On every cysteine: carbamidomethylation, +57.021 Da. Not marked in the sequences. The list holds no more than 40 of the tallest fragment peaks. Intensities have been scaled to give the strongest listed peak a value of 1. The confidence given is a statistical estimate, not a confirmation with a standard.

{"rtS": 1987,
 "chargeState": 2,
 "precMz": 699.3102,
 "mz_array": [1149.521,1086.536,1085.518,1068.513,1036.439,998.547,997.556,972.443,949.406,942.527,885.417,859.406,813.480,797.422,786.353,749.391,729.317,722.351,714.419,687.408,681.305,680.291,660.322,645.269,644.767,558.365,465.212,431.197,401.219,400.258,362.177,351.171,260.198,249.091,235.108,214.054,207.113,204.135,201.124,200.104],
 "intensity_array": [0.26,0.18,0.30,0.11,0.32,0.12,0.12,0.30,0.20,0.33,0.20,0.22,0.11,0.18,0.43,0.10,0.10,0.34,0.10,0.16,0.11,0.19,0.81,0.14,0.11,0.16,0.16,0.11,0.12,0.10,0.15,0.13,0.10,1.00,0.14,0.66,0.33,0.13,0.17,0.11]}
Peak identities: 249.091 b2, 786.353 y7, 722.351 y7-CH4SO, 1036.439 y9, 972.443 y9-CH4SO, 1149.521 y10, 949.406 y8, 465.212 y4, 362.177 b3, 351.171 y3, 204.135 y2, 431.197 b4-H2O, 729.317 y6
Peptide candidates: {"TM[Oxidation]LSYGTYNM[Oxidation]GK": "secure"}
Modified residues: oxidation on M2 and oxidation on M10
Chemical formula: C59H92N14O21S2
Monoisotopic mass: 1396.6003 Da
Share of listed intensity explained: 40%
From protein: Basic juvenile hormone-suppressible protein 1 (LOC113509921, A0A6J1WF64)
Location: 403-414
Measured neutral mass: 1396.606 Da

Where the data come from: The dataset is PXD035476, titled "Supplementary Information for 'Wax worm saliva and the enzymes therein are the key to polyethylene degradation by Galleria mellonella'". Sample source (organism): Galleria mellonella. Conditions of this sample: material: saliva; time: larva; medium: beeswax. Proteolysis: trypsin. Data were collected on Q Exactive HF.